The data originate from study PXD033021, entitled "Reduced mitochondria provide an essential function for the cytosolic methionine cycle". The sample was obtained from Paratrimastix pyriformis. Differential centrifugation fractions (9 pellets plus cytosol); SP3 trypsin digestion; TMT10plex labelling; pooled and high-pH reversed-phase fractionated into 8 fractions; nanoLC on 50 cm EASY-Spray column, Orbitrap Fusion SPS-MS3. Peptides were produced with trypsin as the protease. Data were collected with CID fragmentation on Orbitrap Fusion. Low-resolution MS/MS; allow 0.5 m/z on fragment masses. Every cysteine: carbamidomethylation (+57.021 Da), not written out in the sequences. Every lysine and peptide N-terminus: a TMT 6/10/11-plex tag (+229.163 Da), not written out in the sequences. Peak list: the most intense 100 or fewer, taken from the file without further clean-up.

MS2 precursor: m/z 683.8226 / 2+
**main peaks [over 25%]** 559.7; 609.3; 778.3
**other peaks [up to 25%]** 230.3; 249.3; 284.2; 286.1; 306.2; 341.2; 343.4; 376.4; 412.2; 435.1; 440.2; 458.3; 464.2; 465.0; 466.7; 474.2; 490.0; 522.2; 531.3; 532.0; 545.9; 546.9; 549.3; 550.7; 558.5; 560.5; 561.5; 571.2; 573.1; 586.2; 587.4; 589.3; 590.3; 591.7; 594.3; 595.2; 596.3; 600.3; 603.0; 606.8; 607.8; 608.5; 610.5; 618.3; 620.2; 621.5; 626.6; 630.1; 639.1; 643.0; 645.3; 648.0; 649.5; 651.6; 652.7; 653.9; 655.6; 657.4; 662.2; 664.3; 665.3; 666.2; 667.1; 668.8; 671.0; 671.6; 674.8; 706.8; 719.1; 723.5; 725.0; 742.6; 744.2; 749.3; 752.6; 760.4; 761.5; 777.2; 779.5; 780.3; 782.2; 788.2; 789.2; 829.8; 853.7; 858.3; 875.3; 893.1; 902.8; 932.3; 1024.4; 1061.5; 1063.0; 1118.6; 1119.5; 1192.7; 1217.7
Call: LMGSCPGEGVM (near certain, 99%)
Mods: only the fixed ones | Formula: C53[13C]4H96N13[15N]O18S3 | Monoisotopic mass: 1365.6294 Da | Mass error: +0.9 ppm | Share of listed intensity explained: 33% | Bonds covered: 5 of 10 | Protein: Narbonolide/10-deoxymethynolide synthase PikA1 (PAPYR_8948, A0ABQ8U9J5) | Protein's organism: Paratrimastix pyriformis | Observed mass: 1365.631 Da | Termini: one end was not made by the enzyme
Interpreted peaks: 531.3 = b_3 | 589.3 = y_6 | 600.3 = b_4-H2O | 618.3 = b_4 | 674.8 = precursor-H2O++ | 778.3 = b_5 | 779.5 = b_5 13C | 1061.5 = b_8 | 1118.6 = b_9 | 1119.5 = b_9 13C